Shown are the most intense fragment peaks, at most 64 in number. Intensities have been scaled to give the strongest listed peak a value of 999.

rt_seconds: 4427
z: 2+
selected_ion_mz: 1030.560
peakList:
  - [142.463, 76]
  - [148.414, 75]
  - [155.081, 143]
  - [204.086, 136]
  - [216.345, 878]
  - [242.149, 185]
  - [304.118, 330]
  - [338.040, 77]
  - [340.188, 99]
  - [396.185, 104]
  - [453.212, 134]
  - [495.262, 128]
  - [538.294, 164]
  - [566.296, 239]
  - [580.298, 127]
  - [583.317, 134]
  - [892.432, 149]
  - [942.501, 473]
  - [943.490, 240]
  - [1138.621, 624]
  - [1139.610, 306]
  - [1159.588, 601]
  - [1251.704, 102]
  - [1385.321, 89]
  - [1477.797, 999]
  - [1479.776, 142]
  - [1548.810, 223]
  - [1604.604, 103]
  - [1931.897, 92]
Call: GIVNGAAPELPVPTSGPLAGSR [about even]
Assigned peaks: int(GP) = 155.08, int(LAG) = 242.15, int(PEL) = 340.19, b6-NH3 = 495.26, b7-NH3 = 566.30, b7 = 583.32, y10 = 942.50, y12 = 1138.62, y13 = 1251.70, y15 = 1477.80

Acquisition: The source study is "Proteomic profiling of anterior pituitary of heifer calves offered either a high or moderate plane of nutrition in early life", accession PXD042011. The sample material stems from Bos taurus. The sample: material: anterior pituitary; time: 21 weeks of age. Digestion: trypsin. Spectra from Q Exactive HF, fragmentation method HCD.